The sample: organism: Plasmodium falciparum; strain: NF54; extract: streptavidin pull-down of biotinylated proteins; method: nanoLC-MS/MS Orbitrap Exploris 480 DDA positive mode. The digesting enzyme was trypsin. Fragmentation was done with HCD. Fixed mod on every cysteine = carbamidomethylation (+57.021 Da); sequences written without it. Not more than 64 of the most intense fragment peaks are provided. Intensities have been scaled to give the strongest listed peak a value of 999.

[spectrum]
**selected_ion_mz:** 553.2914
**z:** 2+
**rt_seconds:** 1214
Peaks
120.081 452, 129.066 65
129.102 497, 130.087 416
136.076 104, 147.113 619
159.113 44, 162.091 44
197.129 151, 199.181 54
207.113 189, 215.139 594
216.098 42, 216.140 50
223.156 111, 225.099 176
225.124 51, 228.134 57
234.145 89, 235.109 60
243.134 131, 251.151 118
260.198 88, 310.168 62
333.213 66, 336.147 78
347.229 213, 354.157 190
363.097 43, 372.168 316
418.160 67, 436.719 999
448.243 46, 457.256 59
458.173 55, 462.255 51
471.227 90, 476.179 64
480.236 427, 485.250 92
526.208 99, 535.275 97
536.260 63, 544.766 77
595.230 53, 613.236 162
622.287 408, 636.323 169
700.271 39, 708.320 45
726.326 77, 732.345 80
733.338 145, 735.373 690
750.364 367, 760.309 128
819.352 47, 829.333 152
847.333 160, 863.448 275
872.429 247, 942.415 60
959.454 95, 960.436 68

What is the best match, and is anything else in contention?
EIINTSDVSK (very high, 99%)

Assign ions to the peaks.
y1 = 147.11; y2 = 234.15; y3 = 333.21; y4 = 448.24; y5 = 535.28; y6 = 636.32; y7 = 750.36; y8 = 863.45; b2 = 243.13; b8 = 872.43; y1-18 = 129.10; y1-17 = 130.09; y7-17 = 733.34; b2-18 = 225.12; a2 = 215.14; int(NTSD) = 418.16
Further peaks fit a co-eluting peptide: FSHLCDSLK (2+), giving b2 = 235.11; y2 = 260.20; y3 = 347.23; b3 = 372.17; y4 = 462.26; b4 = 485.25; y5 = 622.29; y6 = 735.37; b6 = 760.31